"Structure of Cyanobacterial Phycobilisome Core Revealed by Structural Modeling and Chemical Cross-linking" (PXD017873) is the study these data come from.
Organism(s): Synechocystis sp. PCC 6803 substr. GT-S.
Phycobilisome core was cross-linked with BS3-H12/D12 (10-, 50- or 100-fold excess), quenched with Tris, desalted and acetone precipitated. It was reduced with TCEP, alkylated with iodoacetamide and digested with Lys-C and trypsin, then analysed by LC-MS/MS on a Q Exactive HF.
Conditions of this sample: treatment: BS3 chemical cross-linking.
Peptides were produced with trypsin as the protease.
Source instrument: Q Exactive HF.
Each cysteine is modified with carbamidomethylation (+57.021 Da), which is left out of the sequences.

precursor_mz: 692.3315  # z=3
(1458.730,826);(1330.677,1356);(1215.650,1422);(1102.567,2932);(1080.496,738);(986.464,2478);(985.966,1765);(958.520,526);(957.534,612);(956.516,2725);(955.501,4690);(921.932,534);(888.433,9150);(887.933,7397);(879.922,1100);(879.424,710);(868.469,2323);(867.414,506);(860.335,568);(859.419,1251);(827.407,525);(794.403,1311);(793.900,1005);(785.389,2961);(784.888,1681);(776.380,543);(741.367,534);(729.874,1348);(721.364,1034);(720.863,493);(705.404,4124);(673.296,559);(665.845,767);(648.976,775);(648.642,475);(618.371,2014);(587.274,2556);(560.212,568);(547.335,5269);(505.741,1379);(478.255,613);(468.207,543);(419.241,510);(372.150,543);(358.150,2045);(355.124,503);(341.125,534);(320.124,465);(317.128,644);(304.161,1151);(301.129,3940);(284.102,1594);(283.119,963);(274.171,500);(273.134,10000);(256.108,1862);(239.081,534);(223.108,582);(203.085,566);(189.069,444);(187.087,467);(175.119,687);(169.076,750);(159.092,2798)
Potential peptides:
#1 NWGMQQDLFSYSAPFRK (99%)
Modifications: none | Theoretical neutral mass: 2073.9731 Da | Mass error: -0.2 ppm | Intensity explained: 75% | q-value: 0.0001 | Taxon: Synechocystis sp. | Residues the ladder does not order: N1-W2, P14-K17
Marked peaks:
(1458.730,826) "y12";(1330.677,1356) "y11";(1215.650,1422) "y10";(1102.567,2932) "y9";(1080.496,738) "none";(986.464,2478) "none";(985.966,1765) "none";(958.520,526) "none";(957.534,612) "none";(956.516,2725) "none";(955.501,4690) "y8";(921.932,534) "none";(888.433,9150) "y15++ isotope";(887.933,7397) "y15++";(879.922,1100) "y15-NH3++ isotope";(879.424,710) "y15-NH3++";(868.469,2323) "y7";(867.414,506) "none";(860.335,568) "b7";(859.419,1251) "y14++";(827.407,525) "none";(794.403,1311) "y13++ isotope";(793.900,1005) "y13++";(785.389,2961) "y13-NH3++";(784.888,1681) "y13-H2O++";(776.380,543) "none";(741.367,534) "none";(729.874,1348) "y12++";(721.364,1034) "y12-NH3++";(720.863,493) "y12-H2O++";(705.404,4124) "y6";(673.296,559) "none";(665.845,767) "y11++";(648.976,775) "none";(648.642,475) "none";(618.371,2014) "y5";(587.274,2556) "none";(560.212,568) "none";(547.335,5269) "y4";(505.741,1379) "none";(478.255,613) "y8++";(468.207,543) "none";(419.241,510) "none";(372.150,543) "int QQD";(358.150,2045) "b3";(355.124,503) "none";(341.125,534) "b3-NH3";(320.124,465) "none";(317.128,644) "int GMQ";(304.161,1151) "none";(301.129,3940) "b2";(284.102,1594) "b2-NH3";(283.119,963) "b2-H2O";(274.171,500) "y4++";(273.134,10000) "a2";(256.108,1862) "none";(239.081,534) "none";(223.108,582) "none";(203.085,566) "none";(189.069,444) "int GM";(187.087,467) "none";(175.119,687) "none";(169.076,750) "none";(159.092,2798) "Imm-W"